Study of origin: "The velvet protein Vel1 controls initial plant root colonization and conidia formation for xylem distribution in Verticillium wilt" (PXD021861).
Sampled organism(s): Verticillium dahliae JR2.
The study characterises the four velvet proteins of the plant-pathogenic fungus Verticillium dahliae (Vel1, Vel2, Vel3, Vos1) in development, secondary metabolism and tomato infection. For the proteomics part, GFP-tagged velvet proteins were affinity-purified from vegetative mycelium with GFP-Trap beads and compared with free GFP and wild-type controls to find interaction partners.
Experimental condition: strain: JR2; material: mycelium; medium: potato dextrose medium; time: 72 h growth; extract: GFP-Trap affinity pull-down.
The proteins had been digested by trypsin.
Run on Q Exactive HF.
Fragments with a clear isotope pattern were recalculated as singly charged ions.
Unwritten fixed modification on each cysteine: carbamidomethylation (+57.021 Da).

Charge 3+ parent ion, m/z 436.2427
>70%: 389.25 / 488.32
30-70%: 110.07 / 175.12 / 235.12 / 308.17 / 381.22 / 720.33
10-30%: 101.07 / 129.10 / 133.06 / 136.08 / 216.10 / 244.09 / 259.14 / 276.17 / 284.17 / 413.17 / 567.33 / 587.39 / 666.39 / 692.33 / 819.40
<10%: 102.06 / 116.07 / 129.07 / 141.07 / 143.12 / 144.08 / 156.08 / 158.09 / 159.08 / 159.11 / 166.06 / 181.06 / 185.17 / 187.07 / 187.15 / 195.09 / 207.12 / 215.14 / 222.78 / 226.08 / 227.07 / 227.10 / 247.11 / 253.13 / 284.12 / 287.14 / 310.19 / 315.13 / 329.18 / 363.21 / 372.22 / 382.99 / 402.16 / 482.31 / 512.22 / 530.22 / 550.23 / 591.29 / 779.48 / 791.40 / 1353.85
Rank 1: LGHPEGEVVLTR
Probability: 99%
Modified residues: none; Theoretical neutral mass: 1305.7041 Da; Matched intensity: 60%; Cleavages seen: 7 of 11; Stretches of unproven order: L1-H3, P4-G6
Assignments: 175.12 y(1), 276.17 y(2), 389.25 y(3), 488.32 y(4), 587.39 y(5), 308.17 b(3), 591.29 b(6), 720.33 b(7), 819.40 b(8), 158.09 y(1)-NH3, 259.14 y(2)-NH3, 372.22 y(3)-NH3, 143.12 a(2), 692.33 a(7), 159.08 int(EG-CO), 187.07 int(EG), 187.15 int(LT-CO), 195.09 int(GH), 207.12 int(HP-CO), 215.14 int(LT), 227.10 int(PE), 235.12 int(HP), 284.12 int(PEG), 413.17 int(PEGE), 102.06 Imm-E, 110.07 Imm-H